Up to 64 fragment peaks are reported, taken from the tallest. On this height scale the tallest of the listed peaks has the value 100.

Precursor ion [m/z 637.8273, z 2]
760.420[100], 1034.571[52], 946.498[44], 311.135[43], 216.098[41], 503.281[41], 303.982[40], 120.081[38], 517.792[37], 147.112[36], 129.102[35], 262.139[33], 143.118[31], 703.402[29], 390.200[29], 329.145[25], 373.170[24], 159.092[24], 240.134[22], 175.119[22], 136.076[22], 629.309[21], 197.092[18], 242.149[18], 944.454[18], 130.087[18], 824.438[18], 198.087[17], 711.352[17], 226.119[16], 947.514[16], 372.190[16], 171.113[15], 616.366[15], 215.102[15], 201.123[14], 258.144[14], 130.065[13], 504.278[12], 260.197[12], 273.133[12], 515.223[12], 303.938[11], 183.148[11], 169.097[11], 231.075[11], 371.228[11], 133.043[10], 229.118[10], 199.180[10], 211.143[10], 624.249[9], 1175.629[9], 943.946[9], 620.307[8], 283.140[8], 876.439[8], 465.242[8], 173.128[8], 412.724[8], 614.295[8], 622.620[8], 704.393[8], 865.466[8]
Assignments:
y1+ +K: 147.11
y2+ +D: 262.14
y3+ +Q: 390.20
y4+ +L: 503.28
y5+ +L: 616.37
y6+ +S: 703.40
y7+ +G: 760.42
y8+ +W: 946.50
b2+ +(ac)-AT: 215.10
b3+ +N: 329.15
b4+ +W: 515.22
y1-H2O+: 129.10
y1-NH3+: 130.09
y3-H2O+: 372.19
y3-NH3+: 373.17
y8-NH3++: 465.24
b2-H2O+: 197.09
b3-H2O+: 311.14
p-NH3++: 629.31
internal-SL-CO: 173.13
internal-TN-H2O: 198.09
internal-SL: 201.12
internal-TN: 216.10
internal-GSL-H2O: 240.13
internal-LQ: 242.15
internal-GSL: 258.14
internal-GSLL: 371.23
immonium W: 159.09
Interpretation: (ac)-ATNWGSLLQDK
How sure: 99%
Not ruled out: n/a
Mods: acetylation on the N-terminus | Formula: C56H87N15O19 | Explained intensity: 56% | Source protein: Glutathione synthetase (GSS, P48637) | Position in protein: 2-12 | Organism: Homo sapiens | Measured neutral mass: 1273.640 Da | Residues the ladder does not order: A1-T2

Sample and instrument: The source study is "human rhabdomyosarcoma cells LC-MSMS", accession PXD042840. Sample organism: Homo sapiens. Experimental condition: strain: RD cell line; EV-A71 strain H; material: cells; medium: DMEM with 2% FBS; treatment: EV-A71 infection + Pien Tze Huang; dose: 20 µg/mL Pien Tze Huang; MOI 0.01; time: 24 h. Peptides were produced with trypsin as the protease. Mass spectrometer Q Exactive HF, fragmentation HCD.